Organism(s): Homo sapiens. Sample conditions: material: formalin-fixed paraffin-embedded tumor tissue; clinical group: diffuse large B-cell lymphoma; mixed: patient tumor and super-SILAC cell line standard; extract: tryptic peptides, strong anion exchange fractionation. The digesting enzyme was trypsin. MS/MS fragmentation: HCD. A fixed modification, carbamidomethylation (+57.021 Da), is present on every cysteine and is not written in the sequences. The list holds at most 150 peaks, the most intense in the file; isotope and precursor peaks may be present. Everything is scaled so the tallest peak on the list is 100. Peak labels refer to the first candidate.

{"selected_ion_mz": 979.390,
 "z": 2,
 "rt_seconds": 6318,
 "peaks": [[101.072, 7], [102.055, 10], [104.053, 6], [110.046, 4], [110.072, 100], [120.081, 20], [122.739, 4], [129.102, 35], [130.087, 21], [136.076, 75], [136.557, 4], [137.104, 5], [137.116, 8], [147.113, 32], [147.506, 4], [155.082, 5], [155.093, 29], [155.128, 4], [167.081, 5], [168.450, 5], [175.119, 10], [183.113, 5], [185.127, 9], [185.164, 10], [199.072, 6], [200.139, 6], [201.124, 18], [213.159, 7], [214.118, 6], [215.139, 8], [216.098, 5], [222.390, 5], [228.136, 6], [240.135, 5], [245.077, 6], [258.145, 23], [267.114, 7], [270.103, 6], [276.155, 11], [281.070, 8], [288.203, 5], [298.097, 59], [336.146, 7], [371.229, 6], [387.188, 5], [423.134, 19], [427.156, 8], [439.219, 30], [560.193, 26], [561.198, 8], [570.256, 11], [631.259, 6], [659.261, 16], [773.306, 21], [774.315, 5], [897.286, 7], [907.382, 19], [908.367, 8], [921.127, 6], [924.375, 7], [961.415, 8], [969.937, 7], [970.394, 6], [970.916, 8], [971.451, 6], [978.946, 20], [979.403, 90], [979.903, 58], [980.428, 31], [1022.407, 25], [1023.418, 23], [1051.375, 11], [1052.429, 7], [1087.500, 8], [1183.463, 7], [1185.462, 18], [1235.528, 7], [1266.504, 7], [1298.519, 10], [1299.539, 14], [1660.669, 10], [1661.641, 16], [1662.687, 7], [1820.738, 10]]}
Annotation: 110.072 (imm H), 136.076 (imm Y), 298.097 (b2), 129.102 (y1-18), 147.113 (y1), 439.219 (y3), 560.193 (b4), 1022.407 (y8), 1023.418 (y8 isotope), 258.145 (y2-18), 773.306 (b6), 130.087 (y1-17), 120.081 (imm F), 423.134 (internal CFD), 907.382 (y7), 1185.462 (y9), 659.261 (b5), 1299.539 (y10), 276.155 (y2), 1051.375 (b8), 570.256 (y4), 102.055 (imm E), 1820.738 (y14), 1660.669 (y13), 427.156 (b3-18), 561.198 (b4 isotope), 970.394 (precursor-18^2), 104.053 (imm M), 270.103 (a2), 214.118 (internal VN), 774.315 (b6 isotope)
Leading candidate: HCFDVNYN[Deamidated]SSYMYEK
Probability correct: 0.99
Calculated mass: 1956.7659 Da | Explained intensity: 55% | Cleavages seen: 11 of 14 | Measured neutral mass: 1956.765 Da | Order not shown by the fragments: F3-D4, S9-Y11